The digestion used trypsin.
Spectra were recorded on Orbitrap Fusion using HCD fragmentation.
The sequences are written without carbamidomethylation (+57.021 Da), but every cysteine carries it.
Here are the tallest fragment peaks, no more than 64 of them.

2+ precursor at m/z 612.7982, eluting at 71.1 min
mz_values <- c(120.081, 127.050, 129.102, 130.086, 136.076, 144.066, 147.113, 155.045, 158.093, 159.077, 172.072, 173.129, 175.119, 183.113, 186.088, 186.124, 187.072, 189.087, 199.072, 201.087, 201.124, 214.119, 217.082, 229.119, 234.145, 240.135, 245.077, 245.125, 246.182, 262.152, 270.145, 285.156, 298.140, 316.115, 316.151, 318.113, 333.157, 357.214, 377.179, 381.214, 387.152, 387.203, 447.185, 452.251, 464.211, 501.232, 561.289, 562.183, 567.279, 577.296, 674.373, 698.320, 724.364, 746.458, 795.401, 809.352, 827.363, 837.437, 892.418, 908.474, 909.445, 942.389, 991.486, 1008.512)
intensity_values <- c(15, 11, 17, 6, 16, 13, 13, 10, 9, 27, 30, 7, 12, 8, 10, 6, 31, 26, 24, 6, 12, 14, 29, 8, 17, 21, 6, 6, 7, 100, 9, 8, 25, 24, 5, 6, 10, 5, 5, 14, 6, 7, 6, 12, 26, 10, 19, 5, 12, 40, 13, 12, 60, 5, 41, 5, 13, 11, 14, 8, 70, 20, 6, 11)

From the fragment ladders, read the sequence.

Precursor m/z 612.7982 at 2+ works out to 1223.582 Da neutral mass.

y ions in order from the C-terminus, measured from water plus a proton (19.018):
y1 175.119: +156.101 = R
y2 262.152: +87.033 = S
y3 377.179: +115.027 = D
y4 464.211: +87.032 = S
y5 577.296: +113.085 = L/I
y6 724.364: +147.068 = F
y7 795.401: +71.037 = A
y8 909.445: +114.044 = N
y9 1008.512: +99.067 = V
What is left from the last y ion to MH+: 216.08 = a gap that fits D + T, or E + S (order open)

From a start of one proton (1.007), the b ions read from the N-terminal end:
b2 217.082: +216.075 = a gap that fits D + T, or E + S (order open)
b3 316.151: +99.069 = V
b5 501.232: +185.081 = a gap that fits A + N, or G + Q (order open)

These steps get as far as <gap 216.075>VNAFLSDSR, leaving the gaps open. Any L could be I.

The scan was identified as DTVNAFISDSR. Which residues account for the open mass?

216.075 = DT (calculated 216.075)
Total: 1223.578 Da calculated, 1223.582 Da from the precursor.

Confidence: 0.99
Peaks accounted for: immonium F at 120.081, y1-17 at 158.093, int. TV-28 at 173.129, y1 at 175.119, int. TV-18 at 183.113, int. NA at 186.088, int. VN-28 at 186.124, a2 at 189.087, b2-18 at 199.072, int. TV at 201.124, int. VN at 214.119, b2 at 217.082, y2-17 at 245.125, y2 at 262.152, b3-18 at 298.140, b3 at 316.151, int. NAF at 333.157, y3 at 377.179, y4-17 at 447.185, y4 at 464.211, b5 at 501.232, y5 at 577.296, y6 at 724.364, y7 at 795.401, y8-17 at 892.418, y8 at 909.445, y9-17 at 991.486, y9 at 1008.512
Likely interfering peptide: GNLDEMDAFSK/2 at m/z 613.77, with y1 at 147.113, b2 at 172.072, y2 at 234.145, b3 at 285.156, y3 at 381.214, y4 at 452.251, y5 at 567.279, y6 at 698.320, y7 at 827.363, y8 at 942.389